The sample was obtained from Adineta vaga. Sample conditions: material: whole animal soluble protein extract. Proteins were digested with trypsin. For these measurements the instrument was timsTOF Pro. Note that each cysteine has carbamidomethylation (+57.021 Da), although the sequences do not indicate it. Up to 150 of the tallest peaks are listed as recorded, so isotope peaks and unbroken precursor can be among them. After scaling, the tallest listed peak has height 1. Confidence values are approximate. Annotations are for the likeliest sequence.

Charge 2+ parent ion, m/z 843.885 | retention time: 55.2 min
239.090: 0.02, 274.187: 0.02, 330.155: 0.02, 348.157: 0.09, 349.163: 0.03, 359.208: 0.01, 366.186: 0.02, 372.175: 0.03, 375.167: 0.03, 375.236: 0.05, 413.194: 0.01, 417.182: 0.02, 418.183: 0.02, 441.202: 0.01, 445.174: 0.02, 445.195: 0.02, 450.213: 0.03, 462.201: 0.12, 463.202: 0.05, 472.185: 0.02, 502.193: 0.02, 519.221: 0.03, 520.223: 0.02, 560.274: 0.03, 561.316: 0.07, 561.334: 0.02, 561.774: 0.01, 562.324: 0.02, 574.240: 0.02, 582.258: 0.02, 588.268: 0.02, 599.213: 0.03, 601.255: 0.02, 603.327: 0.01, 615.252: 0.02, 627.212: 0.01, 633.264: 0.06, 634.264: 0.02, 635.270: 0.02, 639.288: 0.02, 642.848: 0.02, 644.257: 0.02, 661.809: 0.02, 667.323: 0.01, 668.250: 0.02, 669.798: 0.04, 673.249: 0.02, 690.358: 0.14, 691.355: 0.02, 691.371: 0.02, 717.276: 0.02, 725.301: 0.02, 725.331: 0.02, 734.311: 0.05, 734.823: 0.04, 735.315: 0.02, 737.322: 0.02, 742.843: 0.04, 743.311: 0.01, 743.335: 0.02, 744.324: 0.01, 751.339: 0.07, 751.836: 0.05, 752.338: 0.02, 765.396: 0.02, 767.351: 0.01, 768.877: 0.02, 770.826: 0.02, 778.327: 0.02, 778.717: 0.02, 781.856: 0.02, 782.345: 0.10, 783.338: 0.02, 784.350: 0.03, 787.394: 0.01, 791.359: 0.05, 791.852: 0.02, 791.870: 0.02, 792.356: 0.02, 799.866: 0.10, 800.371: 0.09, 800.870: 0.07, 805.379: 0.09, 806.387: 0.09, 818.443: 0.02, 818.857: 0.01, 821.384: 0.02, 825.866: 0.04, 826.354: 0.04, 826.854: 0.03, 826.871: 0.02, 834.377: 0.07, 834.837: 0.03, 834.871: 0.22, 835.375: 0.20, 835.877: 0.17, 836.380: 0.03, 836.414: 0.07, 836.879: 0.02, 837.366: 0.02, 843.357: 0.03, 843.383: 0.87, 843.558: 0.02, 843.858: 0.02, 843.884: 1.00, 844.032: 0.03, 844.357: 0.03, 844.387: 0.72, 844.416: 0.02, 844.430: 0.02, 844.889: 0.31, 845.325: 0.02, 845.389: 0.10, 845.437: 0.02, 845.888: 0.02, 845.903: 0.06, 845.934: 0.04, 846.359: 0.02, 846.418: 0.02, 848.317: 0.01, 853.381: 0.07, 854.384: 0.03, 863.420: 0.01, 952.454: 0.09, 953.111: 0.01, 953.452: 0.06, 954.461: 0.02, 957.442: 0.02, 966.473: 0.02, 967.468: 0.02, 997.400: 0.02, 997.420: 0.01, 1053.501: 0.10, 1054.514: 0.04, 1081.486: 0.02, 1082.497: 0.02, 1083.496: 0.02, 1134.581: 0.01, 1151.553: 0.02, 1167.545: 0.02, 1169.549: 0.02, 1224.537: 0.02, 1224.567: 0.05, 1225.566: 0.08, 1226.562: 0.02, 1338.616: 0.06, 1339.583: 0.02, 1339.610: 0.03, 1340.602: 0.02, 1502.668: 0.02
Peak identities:
precursor-H2O++: 834.871
precursor-H2O++ isotope: 835.375
precursor-H2O++ 2nd isotope: 835.877
y5: 690.358
b4: 462.201
y8: 1053.501
y6: 805.379
y7: 952.454
b3: 348.157
y6 isotope: 806.387
y10: 1225.566
y4: 561.316
y7 isotope: 953.452
b4 isotope: 463.202
y3: 375.236
y13-H2O++: 791.359
y8 isotope: 1054.514
internal PYN: 375.167
b5: 519.221
b3 isotope: 349.163
precursor-H2O++ 3rd isotope: 836.380
y2: 274.187
b4-NH3: 445.174
b5-NH3: 502.193
y7 2nd isotope: 954.461
y10 isotope: 1226.562
y12: 1502.668
y4 isotope: 562.324
y11: 1339.583
b5 isotope: 520.223
b7-H2O: 717.276
b9: 997.400
y12-NH3++: 743.311
Putative IDs:
1. SPYNGDTFDEWTVR - 90%
Mods: none
Elemental formula: C75H103N19O26
Cleavages seen: 11 of 13
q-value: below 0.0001
Neutral mass: 1685.755 Da
Stretches of unproven order: S1-P2, V13-R14